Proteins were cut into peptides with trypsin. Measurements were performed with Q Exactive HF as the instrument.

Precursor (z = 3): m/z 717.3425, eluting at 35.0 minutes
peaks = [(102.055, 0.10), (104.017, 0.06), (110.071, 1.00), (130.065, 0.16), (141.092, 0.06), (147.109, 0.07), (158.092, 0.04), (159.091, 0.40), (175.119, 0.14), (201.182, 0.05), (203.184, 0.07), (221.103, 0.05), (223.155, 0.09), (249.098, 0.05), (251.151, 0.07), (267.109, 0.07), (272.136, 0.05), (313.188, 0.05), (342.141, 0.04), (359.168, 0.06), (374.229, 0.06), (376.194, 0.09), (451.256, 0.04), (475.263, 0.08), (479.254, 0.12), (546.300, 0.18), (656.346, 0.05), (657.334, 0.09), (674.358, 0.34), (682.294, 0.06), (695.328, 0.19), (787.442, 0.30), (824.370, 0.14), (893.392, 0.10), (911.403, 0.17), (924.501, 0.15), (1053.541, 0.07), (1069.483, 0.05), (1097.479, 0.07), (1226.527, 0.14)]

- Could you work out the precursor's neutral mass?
  That works out to 2149.006 Da: (m/z − 1.00728) × 3.

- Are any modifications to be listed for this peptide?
  Yep: an iTRAQ 8-plex tag on the N-terminus and propionamide on C1.

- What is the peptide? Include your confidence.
  [iTRAQ8plex]-C[Propionamide]TDESWEHLQAVSNR, probability 90%

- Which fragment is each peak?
  102.055 -> imm(E), 110.071 -> imm(H), 158.092 -> y1-NH3, 159.091 -> imm(W), 175.119 -> y1, 223.155 -> int. HL-CO, 249.098 -> int. EH-H2O, 251.151 -> int. HL, 267.109 -> int. EH, 272.136 -> y2-NH3, 313.188 -> int. LQA, 359.168 -> y3-NH3, 376.194 -> y3, 451.256 -> a1, 475.263 -> y4, 479.254 -> b1, 546.300 -> y5, 656.346 -> y6-H2O, 657.334 -> y6-NH3, 674.358 -> y6, 682.294 -> b8++, 695.328 -> b3, 787.442 -> y7, 824.370 -> b4, 893.392 -> b5-H2O, 911.403 -> b5, 924.501 -> y8, 1053.541 -> y9, 1069.483 -> a6, 1097.479 -> b6, 1226.527 -> b7